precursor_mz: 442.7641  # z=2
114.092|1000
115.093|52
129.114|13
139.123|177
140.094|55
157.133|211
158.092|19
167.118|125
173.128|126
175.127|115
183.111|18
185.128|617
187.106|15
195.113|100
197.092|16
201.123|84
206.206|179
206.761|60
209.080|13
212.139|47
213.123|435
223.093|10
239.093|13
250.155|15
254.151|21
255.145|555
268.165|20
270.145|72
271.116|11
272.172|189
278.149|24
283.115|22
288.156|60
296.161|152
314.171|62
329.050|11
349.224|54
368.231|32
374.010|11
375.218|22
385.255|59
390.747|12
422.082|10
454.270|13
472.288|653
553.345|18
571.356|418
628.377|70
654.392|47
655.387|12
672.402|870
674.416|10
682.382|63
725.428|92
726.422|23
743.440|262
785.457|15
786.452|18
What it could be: no reliable match
Measured neutral mass: 883.514 Da

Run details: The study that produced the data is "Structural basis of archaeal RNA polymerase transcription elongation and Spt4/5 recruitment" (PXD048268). The sample was obtained from Pyrococcus furiosus. Structure-function study of archaeal RNA polymerase and Spt4/5 in Pyrococcus furiosus. Affinity purification-mass spectrometry compared His-tagged RNA polymerase (rpoD-tagged strain) pulldowns with a His-tag-only control strain to identify interacting proteins, four replicates each. Sample details: strain: HisOnly; material: His-tag affinity eluate from cell lysate; genotype: plasmid expressing 6xHis-tag only; treatment: pulldown bait: His-tag only (control); time: 12 hours growth; medium: half-strength SME with yeast extract, peptone, pyruvate; setting: 95 °C, anaerobic. The peptides come from proteins digested with trypsin. Acquisition instrument: Q Exactive HF.